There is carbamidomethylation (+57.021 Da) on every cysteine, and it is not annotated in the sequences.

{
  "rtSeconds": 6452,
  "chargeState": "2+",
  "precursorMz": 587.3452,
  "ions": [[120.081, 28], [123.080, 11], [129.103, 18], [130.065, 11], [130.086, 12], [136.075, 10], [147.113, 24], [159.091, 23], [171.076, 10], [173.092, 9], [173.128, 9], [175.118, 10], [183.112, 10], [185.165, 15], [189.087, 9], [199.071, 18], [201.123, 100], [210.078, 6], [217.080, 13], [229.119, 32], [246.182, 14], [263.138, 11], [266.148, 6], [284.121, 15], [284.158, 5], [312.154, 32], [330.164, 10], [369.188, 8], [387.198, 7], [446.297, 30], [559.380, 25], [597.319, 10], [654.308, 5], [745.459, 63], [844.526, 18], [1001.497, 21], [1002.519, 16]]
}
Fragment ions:
y1 +K 147.11
y2 +V 246.18
y4 +SL 446.30
y5 +L 559.38
y6 +W 745.46
y7 +V 844.53
b2 +ES 217.08
b3 +L 330.16
y1-H2O 129.10
y1-NH3 130.09
b2-H2O 199.07
b3-H2O 312.15
a2 189.09
internal SL-CO 173.13
internal SL-H2O 183.11
internal SL 201.12
Imm-W 159.09
Assignment: ESLVWLSLVK
Chance of being right: 99%
Other contenders: none in contention
Mods: none; Elemental formula: C56H92N12O15; Calculated monoisotopic mass: 1172.6805 Da; Precursor error: -4.0 ppm; Matched intensity: 63%; Bond coverage: 7 of 9; Measured neutral mass: 1172.676 Da

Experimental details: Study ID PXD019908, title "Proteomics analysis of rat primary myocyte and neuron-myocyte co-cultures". organism=Rattus norvegicus. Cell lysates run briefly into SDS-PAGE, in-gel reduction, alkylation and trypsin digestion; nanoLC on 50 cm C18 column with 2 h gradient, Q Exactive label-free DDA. Sample conditions: material: neonatal cardiomyocyte and sympathetic neuron co-culture cells; treatment: co-culture with sympathetic stellate neurons. Protease: trypsin. The instrument in this experiment was Q Exactive.